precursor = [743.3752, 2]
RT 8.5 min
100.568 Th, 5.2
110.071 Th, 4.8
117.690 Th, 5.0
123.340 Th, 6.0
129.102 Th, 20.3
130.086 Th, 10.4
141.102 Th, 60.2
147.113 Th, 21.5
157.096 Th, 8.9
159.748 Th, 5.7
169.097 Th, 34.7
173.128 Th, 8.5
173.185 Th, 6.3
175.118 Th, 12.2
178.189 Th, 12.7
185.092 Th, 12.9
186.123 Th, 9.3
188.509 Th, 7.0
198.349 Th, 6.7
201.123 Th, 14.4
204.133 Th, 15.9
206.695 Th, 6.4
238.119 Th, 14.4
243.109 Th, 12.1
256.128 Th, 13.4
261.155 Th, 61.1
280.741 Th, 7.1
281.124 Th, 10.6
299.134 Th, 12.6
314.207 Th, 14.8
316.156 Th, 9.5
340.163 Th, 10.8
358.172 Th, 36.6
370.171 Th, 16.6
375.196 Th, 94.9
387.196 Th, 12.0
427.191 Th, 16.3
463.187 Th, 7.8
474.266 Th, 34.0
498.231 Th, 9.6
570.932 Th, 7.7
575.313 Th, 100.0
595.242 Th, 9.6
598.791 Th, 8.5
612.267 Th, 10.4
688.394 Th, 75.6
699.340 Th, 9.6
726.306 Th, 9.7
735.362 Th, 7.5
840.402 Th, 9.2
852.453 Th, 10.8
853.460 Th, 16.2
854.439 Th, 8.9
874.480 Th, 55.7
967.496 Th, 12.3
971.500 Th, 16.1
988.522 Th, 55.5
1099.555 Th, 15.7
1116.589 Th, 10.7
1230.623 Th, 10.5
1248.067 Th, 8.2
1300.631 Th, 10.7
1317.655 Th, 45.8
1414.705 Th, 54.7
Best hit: APSNQNWLTVNGGK
How sure: 0.99
Monoisotopic mass: 1484.7372 Da
Precursor mass error: -0.9 ppm
Share of listed intensity explained: 82%
Measured neutral mass: 1484.736 Da
Order not shown by the fragments: none
Matched peaks:
y1-H2O+ 129.102
y1-NH3+ 130.086
a2+ 141.102
y1+ 147.113
internal PS-CO 157.096
b2+ 169.097
internal TV-CO 173.128
internal PS 185.092
y2-H2O+ 186.123
internal TV 201.123
y2+ 204.133
b3-H2O+ 238.119
internal NQ 243.109
b3+ 256.128
y3+ 261.155
internal PSN-H2O 281.124
internal PSN 299.134
internal LTV 314.207
y4-NH3+ 358.172
b4+ 370.171
y4+ 375.196
internal PSNQ 427.191
y5+ 474.266
b5+ 498.231
y6+ 575.313
b6-NH3+ 595.242
b6+ 612.267
y7+ 688.394
y13-NH3++ 699.340
y8+ 874.480
y9-NH3+ 971.500
y9+ 988.522
y10-NH3+ 1099.555
y10+ 1116.589
y11+ 1230.623
y12-NH3+ 1300.631
y12+ 1317.655
y13+ 1414.705

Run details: The enzyme used for digestion was trypsin. Source instrument: Orbitrap Fusion Lumos.